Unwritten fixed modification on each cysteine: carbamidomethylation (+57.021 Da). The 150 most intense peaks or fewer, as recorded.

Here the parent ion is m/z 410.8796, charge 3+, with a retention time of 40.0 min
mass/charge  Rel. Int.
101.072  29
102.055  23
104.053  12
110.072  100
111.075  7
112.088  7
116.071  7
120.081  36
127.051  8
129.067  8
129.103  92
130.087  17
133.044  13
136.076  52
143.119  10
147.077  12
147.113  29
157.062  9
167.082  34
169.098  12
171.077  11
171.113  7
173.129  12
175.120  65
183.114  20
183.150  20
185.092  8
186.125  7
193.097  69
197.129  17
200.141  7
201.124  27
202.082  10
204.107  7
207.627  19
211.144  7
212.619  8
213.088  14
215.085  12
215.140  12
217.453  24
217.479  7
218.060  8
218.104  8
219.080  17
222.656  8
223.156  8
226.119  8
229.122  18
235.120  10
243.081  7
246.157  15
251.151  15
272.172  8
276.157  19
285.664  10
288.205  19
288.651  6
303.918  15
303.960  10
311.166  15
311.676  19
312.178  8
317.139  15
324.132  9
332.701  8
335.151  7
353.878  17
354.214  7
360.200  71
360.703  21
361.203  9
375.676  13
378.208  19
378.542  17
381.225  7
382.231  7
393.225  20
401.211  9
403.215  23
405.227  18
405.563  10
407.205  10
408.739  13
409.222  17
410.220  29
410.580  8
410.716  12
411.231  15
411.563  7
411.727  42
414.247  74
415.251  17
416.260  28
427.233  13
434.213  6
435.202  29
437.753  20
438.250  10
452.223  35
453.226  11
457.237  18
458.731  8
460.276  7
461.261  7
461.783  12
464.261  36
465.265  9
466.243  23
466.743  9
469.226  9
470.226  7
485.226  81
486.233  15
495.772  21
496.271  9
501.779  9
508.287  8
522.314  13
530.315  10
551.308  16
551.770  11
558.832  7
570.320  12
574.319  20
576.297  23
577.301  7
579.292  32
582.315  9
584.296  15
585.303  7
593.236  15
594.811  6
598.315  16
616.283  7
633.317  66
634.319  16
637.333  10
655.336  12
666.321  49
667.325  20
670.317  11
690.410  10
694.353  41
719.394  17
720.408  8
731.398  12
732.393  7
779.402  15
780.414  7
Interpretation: CRPALGCQLR
Reliability: secure
Error: +3.9 ppm
Backbone bonds with an ion: 8 of 9
Species: Mus musculus
Observed mass: 1229.617 Da
Order taken from the database: C1-R2
Interpreted peaks:
  175.120 y_1
  288.205 y_2
  416.260 y_3
  576.297 y_4
  288.651 y_4²⁺
  633.317 y_5
  409.222 y_7²⁺
  317.139 b_2
  485.226 b_4
  598.315 b_5
  655.336 b_6
  616.283 y_5-NH3
  637.333 b_6-H2O
  133.044 a_1
  457.237 a_4
  570.320 a_5
  101.072 immonium Q
  112.088 immonium R-NH3
  486.233 b_4 M+1
  577.301 y_4 M+1
  634.319 y_5 M+1
Another precursor seems to contribute: KGEHLSDAFAR (3+, m/z 410.88): b_2 186.125, y_2 246.157, y_3 393.225, b_4 452.223, y_4 464.261, y_5 579.292, y_6 666.321, y_7 779.402

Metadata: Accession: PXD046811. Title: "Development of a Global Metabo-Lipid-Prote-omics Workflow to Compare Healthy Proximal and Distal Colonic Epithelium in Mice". Sample origin: Mus musculus. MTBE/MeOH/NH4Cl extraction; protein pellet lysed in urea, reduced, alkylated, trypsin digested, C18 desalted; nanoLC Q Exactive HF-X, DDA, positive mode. Recorded for this sample: genotype: wild type; health: healthy. Proteolysis was carried out with trypsin. The fragmentation method was HCD, and the measurements were made on Q Exactive HF-X.